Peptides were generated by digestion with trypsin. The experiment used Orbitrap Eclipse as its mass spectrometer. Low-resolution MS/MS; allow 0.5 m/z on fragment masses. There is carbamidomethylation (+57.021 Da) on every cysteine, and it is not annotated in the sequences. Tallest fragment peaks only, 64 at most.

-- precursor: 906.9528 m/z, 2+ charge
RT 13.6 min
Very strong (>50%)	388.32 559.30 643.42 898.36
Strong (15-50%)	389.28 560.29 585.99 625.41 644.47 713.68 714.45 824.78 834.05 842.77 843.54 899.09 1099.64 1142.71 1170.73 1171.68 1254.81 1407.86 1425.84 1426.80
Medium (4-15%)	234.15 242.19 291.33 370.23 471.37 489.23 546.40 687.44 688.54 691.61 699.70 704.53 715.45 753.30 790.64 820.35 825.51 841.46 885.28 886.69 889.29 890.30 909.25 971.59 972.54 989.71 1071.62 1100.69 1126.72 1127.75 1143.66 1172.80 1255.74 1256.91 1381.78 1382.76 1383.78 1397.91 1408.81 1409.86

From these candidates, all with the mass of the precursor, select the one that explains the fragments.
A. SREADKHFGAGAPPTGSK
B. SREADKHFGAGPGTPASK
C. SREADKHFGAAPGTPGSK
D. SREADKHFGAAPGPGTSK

Option C. Ion matches (b and y): 16 for A, 14 for B, 22 for C and 18 for D.

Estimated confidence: confident, 99%
Annotation: y2 = 234.15, y3 = 291.33, y4 = 388.32, y6 = 546.40, y7 = 643.42, y11 = 989.71, y12 = 1126.72, y13 = 1254.81, b5 = 559.30, b6 = 687.44, b8 = 971.59, b10 = 1099.64, b11 = 1170.73, b11(2+) = 585.99, b14 = 1425.84, b14(2+) = 713.68, b16(2+) = 790.64, b17(2+) = 834.05, y5-H2O = 471.37, y10-NH3 = 825.51, b14-H2O = 1407.86, a10 = 1071.62, a11 = 1142.71, y7-H2O or b12-H2O(2+) = 625.41, prec-H2O(2+) = 898.36, y4 M+1 = 389.28, b5 M+1 = 560.29, y7 M+1 = 644.47, b6 M+1 = 688.54, b8 M+1 = 972.54, b10 M+1 = 1100.69, y12 M+1 = 1127.75, b11 M+1 = 1171.68, y13 M+1 = 1255.74, b14 M+1 = 1426.80